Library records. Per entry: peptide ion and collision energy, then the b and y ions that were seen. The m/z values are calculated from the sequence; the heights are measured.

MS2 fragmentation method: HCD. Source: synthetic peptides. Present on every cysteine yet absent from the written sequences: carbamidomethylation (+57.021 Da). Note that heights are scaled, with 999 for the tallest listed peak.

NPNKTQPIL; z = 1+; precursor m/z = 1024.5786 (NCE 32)
212.1030 ... 636 <b2>
454.2408 ... 872 <b4>
555.2885 ... 989 <b5>
683.3471 ... 999 <b6>
893.4839 ... 255 <b8>

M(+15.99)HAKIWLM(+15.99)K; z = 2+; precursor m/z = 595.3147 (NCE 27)
147.1128 ... 460 <y1>
285.1016 ... 889 <b2>
294.1482 ... 714 <y2>
356.1387 ... 483 <b3>
407.2323 ... 308 <y3>
448.7442 ... 114 <b7^2>
484.2337 ... 192 <b4>
521.7969 ... 430 <y8^2>
522.2619 ... 447 <b8^2>
593.3116 ... 400 <y4>
597.3177 ... 289 <b5>
706.3956 ... 264 <y5>
783.3970 ... 240 <b6>
834.4906 ... 375 <y6>
896.4811 ... 449 <b7>
905.5277 ... 999 <y7>
1042.5867 ... 124 <y8>
1043.5165 ... 156 <b8>

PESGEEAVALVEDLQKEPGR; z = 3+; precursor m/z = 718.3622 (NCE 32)
227.1026 ... 999 <b2>
314.1347 ... 223 <b3>
329.1932 ... 880 <y3>
458.2358 ... 480 <y4>
586.3307 ... 503 <y5>
642.3513 ... 210 <y11^2>
677.8699 ... 373 <y12^2>
700.2784 ... 179 <b7>
714.3893 ... 239 <y6>
727.4041 ... 225 <y13^2>
762.9227 ... 184 <y14^2>
799.3469 ... 364 <b8>
827.4440 ... 302 <y15^2>
870.3840 ... 389 <b9>
920.4760 ... 260 <y17^2>
942.5003 ... 454 <y8>
963.9920 ... 953 <y18^2>
983.4680 ... 173 <b10>
1028.5133 ... 357 <y19^2>
1071.5430 ... 708 <y9>
1170.6113 ... 486 <y10>
1283.6954 ... 399 <y11>
1354.7325 ... 654 <y12>

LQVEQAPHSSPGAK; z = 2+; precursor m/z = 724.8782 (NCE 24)
147.1128 ... 65 <y1>
218.1499 ... 11 <y2>
242.1499 ... 853 <b2>
275.1714 ... 23 <y3>
341.2183 ... 250 <b3>
372.2242 ... 267 <y4>
459.2562 ... 114 <y5>
470.2609 ... 155 <b4>
490.2514 ... 34 <y10^2>
546.2882 ... 121 <y6>
554.7727 ... 108 <y11^2>
598.3195 ... 106 <b5>
604.3069 ... 678 <y12^2>
651.8255 ... 33 <b13^2>
668.3362 ... 163 <y13^2>
669.3566 ... 317 <b6>
683.3471 ... 50 <y7>
780.3999 ... 999 <y8>
851.4370 ... 390 <y9>
903.4683 ... 84 <b8>
979.4955 ... 268 <y10>
990.5003 ... 78 <b9>
1077.5323 ... 136 <b10>
1108.5382 ... 420 <y11>
1207.6066 ... 519 <y12>
1302.6437 ... 42 <b13>

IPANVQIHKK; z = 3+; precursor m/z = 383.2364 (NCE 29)
147.1128 ... 131 <y1>
211.1441 ... 54 <b2>
275.2078 ... 140 <y2>
412.2667 ... 155 <y3>
433.7640 ... 90 <y7^2>
469.2825 ... 379 <y8^2>
517.8089 ... 999 <y9^2>
525.3508 ... 66 <y4>
653.4093 ... 105 <y5>
752.4777 ... 66 <y6>
866.5207 ... 77 <y7>
937.5578 ... 123 <y8>

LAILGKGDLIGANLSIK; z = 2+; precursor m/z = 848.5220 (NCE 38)
147.1128 ... 599 <y1>
185.1284 ... 999 <b2>
260.1969 ... 183 <y2>
298.2125 ... 796 <b3>
347.2289 ... 308 <y3>
460.3130 ... 179 <y4>
574.3559 ... 180 <y5>
614.8666 ... 110 <y12^2>
643.3774 ... 125 <y13^2>
645.3930 ... 118 <y6>
702.4145 ... 459 <y7>
768.4614 ... 139 <b8>
815.4985 ... 141 <y8>
881.5455 ... 112 <b9>
928.5826 ... 145 <y9>
1100.6310 ... 278 <y11>
1228.7260 ... 143 <y12>
1285.7474 ... 372 <y13>
1398.8315 ... 153 <y14>

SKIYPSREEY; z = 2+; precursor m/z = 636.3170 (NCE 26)
182.0812 ... 29 <y1>
216.1343 ... 999 <b2>
329.2183 ... 590 <b3>
390.6798 ... 42 <y6^2>
416.7374 ... 3 <b7^2>
440.1664 ... 2 <y3>
472.2114 ... 30 <y7^2>
481.2587 ... 12 <b8^2>
492.2816 ... 398 <b4>
528.7535 ... 7 <y8^2>
545.7800 ... 133 <b9^2>
589.3344 ... 10 <b5>
592.8010 ... 92 <y9^2>
596.2675 ... 10 <y4>
676.3665 ... 3 <b6>
683.2995 ... 41 <y5>
780.3522 ... 919 <y6>
832.4676 ... 6 <b7>
943.4156 ... 762 <y7>
961.5101 ... 9 <b8>
1056.4996 ... 589 <y8>
1090.5527 ... 14 <b9>

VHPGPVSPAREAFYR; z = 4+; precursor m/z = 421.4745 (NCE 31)
175.1190 ... 139 <y1>
237.1346 ... 176 <b2>
244.6344 ... 59 <b5^2>
334.1874 ... 7 <b3>
337.1786 ... 141 <y8^3>
337.6847 ... 18 <b7^2>
338.1823 ... 33 <y2>
391.2088 ... 253 <b4>
421.2194 ... 43 <y6^2>
456.7379 ... 174 <y7^2>
482.9211 ... 9 <y13^3>
485.2507 ... 27 <y3>
488.2616 ... 92 <b5>
505.2643 ... 999 <y8^2>
548.7803 ... 561 <y9^2>
556.2878 ... 28 <y4>
587.3300 ... 114 <b6>
598.3146 ... 75 <y10^2>
646.8409 ... 17 <y11^2>
674.3621 ... 14 <b7>
675.3517 ... 47 <y12^2>
685.3304 ... 45 <y5>
771.4148 ... 6 <b8>